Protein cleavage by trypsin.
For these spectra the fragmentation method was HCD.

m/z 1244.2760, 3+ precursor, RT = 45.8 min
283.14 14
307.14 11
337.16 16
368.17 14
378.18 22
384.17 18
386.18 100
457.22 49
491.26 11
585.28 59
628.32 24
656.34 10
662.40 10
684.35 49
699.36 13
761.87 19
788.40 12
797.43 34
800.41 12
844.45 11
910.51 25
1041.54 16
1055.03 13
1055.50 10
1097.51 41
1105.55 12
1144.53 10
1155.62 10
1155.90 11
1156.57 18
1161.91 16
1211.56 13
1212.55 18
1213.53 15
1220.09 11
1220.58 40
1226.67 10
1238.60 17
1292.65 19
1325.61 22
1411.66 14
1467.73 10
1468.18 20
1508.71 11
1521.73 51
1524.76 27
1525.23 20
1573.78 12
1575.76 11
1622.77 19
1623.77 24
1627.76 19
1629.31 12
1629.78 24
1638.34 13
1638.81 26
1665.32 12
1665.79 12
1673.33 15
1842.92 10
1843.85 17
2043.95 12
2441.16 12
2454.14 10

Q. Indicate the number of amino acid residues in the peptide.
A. Number of residues: 33.

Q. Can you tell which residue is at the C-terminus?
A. K = lysine.

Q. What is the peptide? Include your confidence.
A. TFHAQVIIMNHPGQISNGYTPVLDC[+57.0215]HTAHIAC[+57.0215]K (confidence 99%)

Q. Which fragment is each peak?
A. 283.14 -> int. PGQ, 307.14 -> y2, 337.16 -> int. HAQ, 368.17 -> b3-H2O, 378.18 -> y3, 386.18 -> b3, 457.22 -> b4, 491.26 -> y4, 585.28 -> b5, 628.32 -> y5, 684.35 -> b6, 699.36 -> y6, 797.43 -> b7, 800.41 -> y7, 844.45 -> b15^2+, 910.51 -> b8, 1041.54 -> b9, 1055.03 -> b19^2+, 1097.51 -> y9, 1105.55 -> b20^2+, 1155.62 -> b10, 1211.56 -> y22-NH3^2+, 1212.55 -> y10, 1220.09 -> y22^2+, 1238.60 -> parent-NH3^3+, 1292.65 -> b11, 1325.61 -> y11, 1521.73 -> y13, 1573.78 -> y28^2+, 1622.77 -> y14, 1623.77 -> y14 isotope, 1629.31 -> y29-NH3^2+, 1673.33 -> y30^2+, 2043.95 -> y18

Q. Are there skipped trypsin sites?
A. It has none.

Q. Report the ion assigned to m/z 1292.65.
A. The peak at m/z 1292.65 is b11: the first 11 residues (TFHAQVIIMNH), charge 1+.

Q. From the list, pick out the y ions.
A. y2, y3, y4, y5, y6, y7, y9, y10, y11, y13, y14, y18, y22, y28 and y30.

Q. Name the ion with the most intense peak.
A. m/z: 386.18 | Ion: b3 | Description: the first 3 residues (TFH), charge 1+